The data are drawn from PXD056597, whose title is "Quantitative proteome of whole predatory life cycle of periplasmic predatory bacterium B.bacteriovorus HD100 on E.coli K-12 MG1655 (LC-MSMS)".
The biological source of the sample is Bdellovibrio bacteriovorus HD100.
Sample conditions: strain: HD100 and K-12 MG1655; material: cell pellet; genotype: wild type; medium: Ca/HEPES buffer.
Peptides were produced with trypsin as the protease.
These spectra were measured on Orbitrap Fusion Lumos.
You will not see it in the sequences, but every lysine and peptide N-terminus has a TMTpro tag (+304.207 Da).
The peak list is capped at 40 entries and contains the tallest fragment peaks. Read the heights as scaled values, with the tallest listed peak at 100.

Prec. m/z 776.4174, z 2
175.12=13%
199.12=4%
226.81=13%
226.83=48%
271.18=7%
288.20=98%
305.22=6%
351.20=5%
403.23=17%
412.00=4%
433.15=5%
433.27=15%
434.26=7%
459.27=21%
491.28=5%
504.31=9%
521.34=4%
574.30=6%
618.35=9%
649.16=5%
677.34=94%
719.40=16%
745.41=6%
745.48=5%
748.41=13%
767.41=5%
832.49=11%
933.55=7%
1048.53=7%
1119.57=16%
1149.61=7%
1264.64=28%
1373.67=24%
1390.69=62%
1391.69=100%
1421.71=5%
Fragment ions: [(175.12, "y1"), (271.18, "y2-NH3"), (288.20, "y2"), (305.22, "intact tag"), (403.23, "y3"), (433.27, "b1"), (504.31, "b2"), (618.35, "b3"), (719.40, "b4"), (767.41, "precursor-H2O²⁺"), (832.49, "b5"), (1048.53, "y9"), (1119.57, "y10"), (1149.61, "b8"), (1264.64, "b9")]
Suggested sequence: QANTITTDDLR [99%]
Modifications: only the fixed ones
Elemental formula: C58[13C]7H111N17[15N]2O24
Cleavages seen: 8 of 10
Precursor neutral mass: 1550.820 Da